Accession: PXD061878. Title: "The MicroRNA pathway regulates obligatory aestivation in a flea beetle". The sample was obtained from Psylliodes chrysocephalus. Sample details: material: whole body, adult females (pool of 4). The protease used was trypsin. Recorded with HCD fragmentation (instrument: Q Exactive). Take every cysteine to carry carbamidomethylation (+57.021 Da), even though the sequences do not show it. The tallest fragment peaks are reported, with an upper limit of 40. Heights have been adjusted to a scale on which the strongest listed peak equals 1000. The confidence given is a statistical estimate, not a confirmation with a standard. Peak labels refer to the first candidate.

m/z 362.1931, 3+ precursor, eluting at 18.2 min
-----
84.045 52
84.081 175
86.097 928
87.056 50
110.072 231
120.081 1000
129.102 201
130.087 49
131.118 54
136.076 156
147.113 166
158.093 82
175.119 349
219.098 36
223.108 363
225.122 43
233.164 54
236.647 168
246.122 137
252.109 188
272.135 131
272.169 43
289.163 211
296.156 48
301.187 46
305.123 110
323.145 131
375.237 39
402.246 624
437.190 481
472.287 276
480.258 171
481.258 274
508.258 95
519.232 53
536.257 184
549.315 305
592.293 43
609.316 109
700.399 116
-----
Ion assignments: 120.081 is imm F, 86.097 is imm L/I, 402.246 is y3, 437.190 is b4, 175.119 is y1, 549.315 is y4, 110.072 is imm H, 289.163 is y2, 252.109 is b2, 536.257 is b5, 323.145 is b3, 272.135 is y2-NH3, 158.093 is y1-NH3, 519.232 is b5-NH3, 87.056 is imm N, 219.098 is b4++
Best hit: HNANVFINR (almost certain)
Mods: none; Molecular formula: C47H73N17O13; Calculated mass: 1083.5574 Da; Intensity explained: 63%; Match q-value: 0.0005; From protein: T-complex protein 1 subunit beta (PSYICH_LOCUS1455, A0A9P0G3Q7); Position in protein: 284-292; Protein's organism: Psylliodes chrysocephalus; Order not shown by the fragments: H1-N2